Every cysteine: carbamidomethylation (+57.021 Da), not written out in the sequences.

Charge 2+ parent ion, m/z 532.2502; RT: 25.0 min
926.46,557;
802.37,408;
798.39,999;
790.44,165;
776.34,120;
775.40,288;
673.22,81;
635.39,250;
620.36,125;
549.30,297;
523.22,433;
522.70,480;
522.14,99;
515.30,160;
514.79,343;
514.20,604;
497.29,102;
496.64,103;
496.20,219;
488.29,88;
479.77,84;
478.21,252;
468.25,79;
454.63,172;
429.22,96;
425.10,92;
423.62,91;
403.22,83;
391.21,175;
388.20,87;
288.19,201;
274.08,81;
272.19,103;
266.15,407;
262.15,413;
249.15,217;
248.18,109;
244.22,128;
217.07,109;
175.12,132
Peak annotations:
  175.12 y1+
  244.22 y2-H2O+
  248.18 b2-H2O+
  249.15 b2-NH3+
  262.15 y2+
  266.15 b2+
  391.21 y3+
  429.22 b3+
  522.14 y4+
  523.22 precursor-H2O++
  635.39 y5+
  673.22 b5+
  798.39 y6+
  802.37 b6+
  926.46 y7+
First choice: HQYIMESR, 0.99
Elemental formula: C45H70N14O14S
Monoisotopic mass: 1062.4917 Da
Share of listed intensity explained: 50%
Bonds covered: 7 of 7
Species: Prymnesium parvum
Residues the ladder does not order: none

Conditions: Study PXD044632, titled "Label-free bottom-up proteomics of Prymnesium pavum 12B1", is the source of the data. The sample material stems from Prymnesium parvum. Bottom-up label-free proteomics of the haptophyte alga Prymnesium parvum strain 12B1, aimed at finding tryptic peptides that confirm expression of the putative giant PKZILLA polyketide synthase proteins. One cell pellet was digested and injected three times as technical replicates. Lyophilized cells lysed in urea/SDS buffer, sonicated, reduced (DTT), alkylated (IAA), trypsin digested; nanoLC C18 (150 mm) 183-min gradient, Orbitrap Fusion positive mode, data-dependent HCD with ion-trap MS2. Protein digestion was performed with trypsin. Setup: Orbitrap Fusion, CID. Expect fragment mass errors of up to 0.5 m/z.